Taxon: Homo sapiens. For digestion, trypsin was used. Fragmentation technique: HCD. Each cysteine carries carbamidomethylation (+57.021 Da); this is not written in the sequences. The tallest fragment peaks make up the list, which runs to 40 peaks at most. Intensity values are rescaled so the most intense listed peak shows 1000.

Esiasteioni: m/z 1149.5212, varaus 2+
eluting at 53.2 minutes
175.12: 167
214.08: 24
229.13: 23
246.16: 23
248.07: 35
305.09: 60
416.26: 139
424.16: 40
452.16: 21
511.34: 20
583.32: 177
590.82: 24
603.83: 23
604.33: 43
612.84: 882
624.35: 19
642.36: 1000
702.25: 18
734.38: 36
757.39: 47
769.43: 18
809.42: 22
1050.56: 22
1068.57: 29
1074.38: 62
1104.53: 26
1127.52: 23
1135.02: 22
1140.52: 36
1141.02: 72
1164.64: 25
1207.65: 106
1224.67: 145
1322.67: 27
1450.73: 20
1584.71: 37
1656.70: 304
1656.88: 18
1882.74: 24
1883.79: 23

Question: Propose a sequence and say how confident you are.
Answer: SCGFSYEQDPTLRDPEAVAR - 0.90

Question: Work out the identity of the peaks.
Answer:
y1	175.12
y2-NH3	229.13
y2	246.16
b2	248.07
b3	305.09
y4	416.26
a4	424.16
b4	452.16
int(PTLRD)	583.32
y11-H2O^2	603.83
y11-NH3^2	604.33
y11^2	612.84
y6-H2O	624.35
y6	642.36
b6	702.25
y13^2	734.38
y7	757.39
b9	1074.38
prec-H2O^2	1140.52
prec-NH3^2	1141.02
y11-NH3	1207.65
y11	1224.67
y12-NH3	1322.67
y13-NH3	1450.73
b14	1656.70

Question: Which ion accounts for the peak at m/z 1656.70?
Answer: For m/z 1656.70, the assignment is b14: the first 14 residues (SCGFSYEQDPTLRD), charge 1+.

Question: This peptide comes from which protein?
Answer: Probable threonine protease PRSS50 (PRSS50, Q9UI38), residues 103 to 122.

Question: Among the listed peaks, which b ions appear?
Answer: b2, b3, b4, b6, b9 and b14.